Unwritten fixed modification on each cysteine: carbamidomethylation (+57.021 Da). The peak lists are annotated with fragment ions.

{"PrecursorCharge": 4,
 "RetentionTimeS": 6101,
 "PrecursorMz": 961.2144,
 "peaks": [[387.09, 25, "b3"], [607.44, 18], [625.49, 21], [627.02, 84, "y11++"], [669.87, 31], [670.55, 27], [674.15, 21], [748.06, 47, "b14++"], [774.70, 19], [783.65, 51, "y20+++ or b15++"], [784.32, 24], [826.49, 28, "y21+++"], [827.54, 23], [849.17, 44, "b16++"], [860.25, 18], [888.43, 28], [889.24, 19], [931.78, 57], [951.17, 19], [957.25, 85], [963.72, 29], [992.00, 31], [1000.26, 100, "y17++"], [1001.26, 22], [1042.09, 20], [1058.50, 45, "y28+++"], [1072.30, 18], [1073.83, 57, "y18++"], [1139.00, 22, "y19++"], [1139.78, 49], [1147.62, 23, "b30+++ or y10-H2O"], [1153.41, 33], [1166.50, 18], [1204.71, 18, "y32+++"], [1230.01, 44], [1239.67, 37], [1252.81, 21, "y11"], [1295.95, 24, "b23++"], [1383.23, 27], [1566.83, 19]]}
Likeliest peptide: VMRPGEPPTLDTAEAMFHSLFFDSERYDLSAVGR 90%
Modified residues: none | Elemental formula: C170H257N45O53S2 | Theoretical neutral mass: 3840.8240 Da | Error: +1.2 ppm | Bond coverage: 9 of 33 | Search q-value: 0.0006 | Protein match: DNA-directed RNA polymerase subunit beta (rpoB, A9W8N8) | Organism: Methylorubrum extorquens | Neutral mass: 3840.828 Da | Order taken from the database: V1-M2, P4-E6, P7-A13, H18-D23, S24-R34

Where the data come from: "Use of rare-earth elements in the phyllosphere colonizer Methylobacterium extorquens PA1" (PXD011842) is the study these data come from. Species of origin: Methylorubrum extorquens PA1. Sample conditions: strain: PA1; material: bacterial cells. Digestion enzyme: trypsin. Fragmentation: HCD; instrument: Orbitrap Fusion. The fragment scans are low resolution (about ±0.5 m/z).